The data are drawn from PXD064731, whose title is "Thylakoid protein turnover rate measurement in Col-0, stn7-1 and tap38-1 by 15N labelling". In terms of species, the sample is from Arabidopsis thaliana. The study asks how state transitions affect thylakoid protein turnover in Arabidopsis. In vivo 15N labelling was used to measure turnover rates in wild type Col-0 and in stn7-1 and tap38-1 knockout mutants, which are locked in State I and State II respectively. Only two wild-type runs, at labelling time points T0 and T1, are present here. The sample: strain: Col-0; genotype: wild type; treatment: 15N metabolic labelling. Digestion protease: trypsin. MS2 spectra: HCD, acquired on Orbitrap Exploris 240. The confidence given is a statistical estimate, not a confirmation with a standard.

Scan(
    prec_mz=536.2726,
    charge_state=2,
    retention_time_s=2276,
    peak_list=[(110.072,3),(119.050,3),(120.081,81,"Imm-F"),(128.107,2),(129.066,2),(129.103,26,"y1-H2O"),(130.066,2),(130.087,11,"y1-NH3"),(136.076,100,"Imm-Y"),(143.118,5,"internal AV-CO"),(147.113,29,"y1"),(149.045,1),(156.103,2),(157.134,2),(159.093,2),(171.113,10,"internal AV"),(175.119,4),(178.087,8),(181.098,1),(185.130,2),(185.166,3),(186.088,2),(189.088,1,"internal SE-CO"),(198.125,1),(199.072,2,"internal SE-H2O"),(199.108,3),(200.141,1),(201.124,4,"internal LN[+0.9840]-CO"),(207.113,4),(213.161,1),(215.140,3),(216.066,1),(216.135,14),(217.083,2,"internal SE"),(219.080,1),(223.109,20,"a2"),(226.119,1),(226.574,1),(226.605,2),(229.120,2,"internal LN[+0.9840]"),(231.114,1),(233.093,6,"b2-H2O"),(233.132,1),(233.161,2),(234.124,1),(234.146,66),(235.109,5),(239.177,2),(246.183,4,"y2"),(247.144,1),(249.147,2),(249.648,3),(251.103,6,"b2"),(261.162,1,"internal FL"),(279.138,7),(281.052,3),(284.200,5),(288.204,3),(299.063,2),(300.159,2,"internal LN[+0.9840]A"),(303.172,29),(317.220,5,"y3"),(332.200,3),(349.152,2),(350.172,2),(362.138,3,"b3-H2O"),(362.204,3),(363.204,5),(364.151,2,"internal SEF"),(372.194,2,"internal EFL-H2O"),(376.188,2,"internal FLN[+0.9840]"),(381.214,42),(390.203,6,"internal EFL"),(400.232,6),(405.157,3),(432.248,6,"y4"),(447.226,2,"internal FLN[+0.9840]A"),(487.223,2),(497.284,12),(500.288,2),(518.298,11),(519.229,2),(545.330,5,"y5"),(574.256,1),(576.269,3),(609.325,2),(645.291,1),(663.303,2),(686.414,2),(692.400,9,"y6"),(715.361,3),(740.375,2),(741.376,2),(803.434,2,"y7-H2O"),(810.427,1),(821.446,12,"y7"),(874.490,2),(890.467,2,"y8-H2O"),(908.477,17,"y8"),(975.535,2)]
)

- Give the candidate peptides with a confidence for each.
  YSEFLN[+0.9840]AVK [99%]

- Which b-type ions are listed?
  b2.

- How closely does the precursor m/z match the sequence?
  theoretical_mz=536.2715; error=+2.1 ppm.

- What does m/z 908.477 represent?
  The signal at m/z 908.477 is annotated y8: the last 8 residues (SEFLNAVK), charge 1+.